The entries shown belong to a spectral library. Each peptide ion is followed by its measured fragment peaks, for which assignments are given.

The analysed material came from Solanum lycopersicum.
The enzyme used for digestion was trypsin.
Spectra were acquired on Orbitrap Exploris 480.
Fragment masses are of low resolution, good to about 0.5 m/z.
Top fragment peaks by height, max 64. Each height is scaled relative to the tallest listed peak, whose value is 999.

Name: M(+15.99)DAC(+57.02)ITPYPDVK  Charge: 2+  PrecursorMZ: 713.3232
128.10[172]
129.14[146]
136.07[315] "immonium Y"
158.95[116]
199.05[133]
213.12[156]
215.08[125]
217.05[179]
233.11[112]
242.04[160]
245.06[108] "b(2)-H2O"
246.24[337] "y(2)"
261.08[130]
263.06[534] "b(2)"
311.22[108]
312.14[187]
334.09[494] "b(3)"
339.09[101]
351.10[131]
375.09[139]
403.16[176]
427.97[119]
440.13[192]
454.34[128]
458.22[999] "y(4)"
459.25[180] "y(4)+i"
473.20[122]
485.08[100]
488.00[99]
494.12[130] "b(4)"
503.05[120]
504.17[100]
508.56[103]
510.58[110]
513.37[104]
515.87[100]
518.76[120]
529.18[100]
544.13[108]
550.22[103]
563.00[117]
572.21[136]
581.10[110]
582.99[100]
598.62[145]
603.06[103]
608.53[107]
617.54[127]
621.43[116] "y(5)"
630.29[108]
631.36[183]
632.72[124]
669.38[128]
677.92[130]
691.21[118]
695.32[330]
718.34[693] "y(6)"
719.36[232] "y(6)+i"
819.40[412] "y(7)"
820.34[136] "y(7)+i"
932.50[255] "y(8)"
933.54[100] "y(8)+i"
1092.48[325] "y(9)"
1093.45[131] "y(9)+i"
Est. probability: 0.99

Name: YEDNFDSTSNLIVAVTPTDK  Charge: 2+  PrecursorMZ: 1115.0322
136.03[273]
195.08[176]
217.13[195]
230.01[132]
262.08[150] "y(2)"
265.23[190] "a(2)"
293.14[134] "b(2)"
341.10[192]
385.21[139]
408.11[158] "b(3)"
414.84[181]
442.23[236] "y(4)-H2O"
443.15[130]
451.17[163]
460.21[999] "y(4)"
461.22[299] "y(4)+i"
466.18[140]
504.15[134] "b(4)-H2O"
543.30[177] "y(5)-H2O"
561.27[714] "y(5)"
562.32[157] "y(5)+i"
565.25[139]
598.19[202]
618.20[142]
624.38[186]
652.40[136]
679.09[171]
681.45[151]
705.40[141]
711.12[143]
713.39[221] "y(7)-H2O"
715.46[183]
731.34[573] "y(7)"
732.47[137] "y(7)+i"
734.81[188]
736.07[167]
740.04[160]
741.78[230]
760.99[179]
764.00[146]
767.09[132]
769.35[183]
771.18[184]
783.67[154]
784.30[140] "b(6)"
785.34[132]
794.15[130]
807.26[183]
811.59[203]
815.52[196]
830.49[472] "y(8)"
831.58[340]
854.10[184]
863.51[179]
880.99[159]
889.11[165]
918.54[229]
943.54[193] "y(9)"
944.46[225]
1057.50[163]
1058.59[153]
1120.98[140]
1257.73[148] "y(12)"
1445.78[222] "y(14)"
Est. probability: 0.99